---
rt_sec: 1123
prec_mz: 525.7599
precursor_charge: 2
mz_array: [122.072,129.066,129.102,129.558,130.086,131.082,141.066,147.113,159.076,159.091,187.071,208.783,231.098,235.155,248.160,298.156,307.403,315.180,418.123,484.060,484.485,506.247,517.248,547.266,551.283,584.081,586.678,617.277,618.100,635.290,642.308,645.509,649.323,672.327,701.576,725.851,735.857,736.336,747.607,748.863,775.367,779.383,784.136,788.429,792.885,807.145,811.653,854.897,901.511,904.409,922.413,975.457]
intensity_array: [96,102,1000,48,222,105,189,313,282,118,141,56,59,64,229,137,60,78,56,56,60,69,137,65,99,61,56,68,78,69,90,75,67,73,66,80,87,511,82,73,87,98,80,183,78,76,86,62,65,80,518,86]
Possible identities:
* KWTEEETK | 99%
Formula: C46H71N11O17 | Calculated mass: 1049.5029 Da | Matched intensity: 52% | Backbone bonds with an ion: 6 of 7 | Species: Trichoplusia ni | Observed mass: 1049.505 Da | Residues the ladder does not order: none
Identified fragments:
129.102: y1-H2O
922.413: y7
736.336: y6
147.113: y1
248.160: y2
130.086: y1-NH3
517.248: precursor-NH3++
298.156: b2-NH3
159.091: immonium W
904.409: b7
315.180: b2
506.247: y4
635.290: y5
617.277: y5-H2O

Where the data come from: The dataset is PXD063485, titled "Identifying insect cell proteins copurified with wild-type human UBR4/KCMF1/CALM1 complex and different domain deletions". In terms of species, the sample is from Trichoplusia ni. Sample conditions: strain: High Five cells; material: purified recombinant human UBR4/KCMF1/CALM1 complex with copurified insect proteins; extract: HisTrap affinity and size-exclusion purification. Proteins were proteolysed with trypsin. The instrument was Orbitrap Exploris 480, and the fragmentation method was HCD.